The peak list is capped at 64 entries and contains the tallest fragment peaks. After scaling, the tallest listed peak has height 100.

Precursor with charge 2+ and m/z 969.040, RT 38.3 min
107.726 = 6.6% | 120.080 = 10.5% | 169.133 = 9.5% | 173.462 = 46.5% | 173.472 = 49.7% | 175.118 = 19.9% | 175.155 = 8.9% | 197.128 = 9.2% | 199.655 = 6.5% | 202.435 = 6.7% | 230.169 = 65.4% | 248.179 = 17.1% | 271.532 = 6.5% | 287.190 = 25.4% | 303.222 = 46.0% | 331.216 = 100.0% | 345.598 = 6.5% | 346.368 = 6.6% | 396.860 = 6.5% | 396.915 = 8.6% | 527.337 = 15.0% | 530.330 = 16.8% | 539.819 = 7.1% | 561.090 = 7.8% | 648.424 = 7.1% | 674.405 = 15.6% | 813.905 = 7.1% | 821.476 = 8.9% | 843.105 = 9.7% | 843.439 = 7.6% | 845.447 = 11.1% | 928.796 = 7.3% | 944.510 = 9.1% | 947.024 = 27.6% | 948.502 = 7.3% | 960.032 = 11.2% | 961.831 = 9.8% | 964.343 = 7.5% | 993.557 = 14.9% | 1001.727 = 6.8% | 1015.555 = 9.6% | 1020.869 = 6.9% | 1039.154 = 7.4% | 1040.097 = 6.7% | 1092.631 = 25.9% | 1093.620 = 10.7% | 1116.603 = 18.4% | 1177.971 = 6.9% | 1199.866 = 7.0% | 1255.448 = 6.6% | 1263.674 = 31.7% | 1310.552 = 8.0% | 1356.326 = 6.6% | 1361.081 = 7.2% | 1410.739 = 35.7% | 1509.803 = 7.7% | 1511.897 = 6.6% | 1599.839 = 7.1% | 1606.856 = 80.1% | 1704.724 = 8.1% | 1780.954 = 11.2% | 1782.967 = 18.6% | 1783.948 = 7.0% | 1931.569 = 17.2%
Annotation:
175.118,y1 +R
530.330,y4 +ELL
845.447,y6 +WE
944.510,y7 +V
1015.555,y8 +A
1116.603,y9 +T
1263.674,y10 +F
1410.739,y11 +F
1509.803,y12 +V
1606.856,y13 +P
331.216,b1 +[+229.1629]-T
527.337,b3 +PV
674.405,b4 +F
821.476,b5 +F
993.557,b7 +TA
1092.631,b8 +V
303.222,a1
960.032,p-18^2
169.133,internal-PV-28
197.128,internal-PV
120.080,immonium F
230.169,intact tag
Proposed sequence: [+229.1629]-TPVFFTAVWEELLR
Probability: 0.99
Molecular formula: C91[13C]4H142N19[15N]O23
Theoretical neutral mass: 1936.0661 Da
Matched intensity: 55%
Bonds covered: 10 of 13
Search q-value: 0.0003
Protein match: Importin N-terminal domain-containing protein (CTHT_0036850, G0S7M4)
Taxon: Chaetomium thermophilum
Measured neutral mass: 1936.065 Da

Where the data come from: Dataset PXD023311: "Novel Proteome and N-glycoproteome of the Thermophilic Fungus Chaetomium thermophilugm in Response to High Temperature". Organism(s): Thermochaetoides thermophila. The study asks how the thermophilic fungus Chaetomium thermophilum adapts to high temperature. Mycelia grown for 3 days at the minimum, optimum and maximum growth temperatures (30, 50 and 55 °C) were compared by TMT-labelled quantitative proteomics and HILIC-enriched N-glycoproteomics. Sample conditions: strain: CGMCC 3.17990; material: mycelium; medium: CCM medium; time: 3 days growth; temperature: 30, 50 and 55 °C mixed in one TMT set; fraction: 6. The protease here was trypsin. How were the spectra acquired? On Q Exactive Plus, using HCD.